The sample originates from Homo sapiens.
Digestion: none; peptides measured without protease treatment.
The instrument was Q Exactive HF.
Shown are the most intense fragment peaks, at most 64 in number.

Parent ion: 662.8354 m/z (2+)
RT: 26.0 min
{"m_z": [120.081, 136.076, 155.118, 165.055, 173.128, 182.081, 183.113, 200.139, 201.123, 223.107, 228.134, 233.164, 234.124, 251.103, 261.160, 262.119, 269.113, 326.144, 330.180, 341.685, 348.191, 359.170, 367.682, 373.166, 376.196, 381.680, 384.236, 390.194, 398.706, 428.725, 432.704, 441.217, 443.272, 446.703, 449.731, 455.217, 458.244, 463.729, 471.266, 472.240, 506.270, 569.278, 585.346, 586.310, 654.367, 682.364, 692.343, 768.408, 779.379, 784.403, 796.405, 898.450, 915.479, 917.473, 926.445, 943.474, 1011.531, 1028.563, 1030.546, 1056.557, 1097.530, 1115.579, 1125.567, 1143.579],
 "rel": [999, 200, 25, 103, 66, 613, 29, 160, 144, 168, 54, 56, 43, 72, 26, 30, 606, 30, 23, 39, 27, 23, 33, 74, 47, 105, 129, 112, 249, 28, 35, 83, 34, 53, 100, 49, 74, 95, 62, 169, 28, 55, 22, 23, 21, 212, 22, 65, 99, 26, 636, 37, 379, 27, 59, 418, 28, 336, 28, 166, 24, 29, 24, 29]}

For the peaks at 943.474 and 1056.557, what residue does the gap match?
A gap of 113.083 fits leucine or isoleucine (L/I), residue mass 113.084.

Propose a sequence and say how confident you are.
NLRSPNNFLSY - confident

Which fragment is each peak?
- 182.081: y1+ +Y
- 269.113: y2+ +S
- 1097.530: y9+
- 228.134: b2+ +NL
- 384.236: b3+ +R
- 471.266: b4+ +S
- 682.364: b6+ +PN
- 341.685: b6++
- 796.405: b7+ +N
- 398.706: b7++
- 943.474: b8+ +F
- 472.240: b8++
- 1056.557: b9+ +L
- 1143.579: b10+ +S
- 251.103: y2-H2O+
- 779.379: b7-NH3+
- 390.194: b7-NH3++
- 926.445: b8-NH3+
- 463.729: b8-NH3++
- 200.139: a2+
- 443.272: a4+
- 654.367: a6+
- 768.408: a7+
- 915.479: a8+
- 1028.563: a9+
- 173.128: LS-CO internal
- 183.113: LS-H2O internal
- 201.123: LS internal
- 233.164: FL-CO internal
- 234.124: NF-CO internal
- 261.160: FL internal
- 262.119: NF internal
- 326.144: PNN internal
- 330.180: FLS-H2O internal
- 348.191: FLS internal
- 120.081: imm F
- 136.076: imm Y

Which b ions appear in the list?
b2, b3, b4, b6, b7, b8, b9 and b10.

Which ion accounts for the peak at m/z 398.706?
Assignment for m/z 398.706: b7++, i.e. the first 7 residues (NLRSPNN), charge 2+.

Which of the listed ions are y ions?
y1, y2 and y9.

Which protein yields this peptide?
G1/S-specific cyclin-D1 (CCND1, P24385), residues 216 to 226.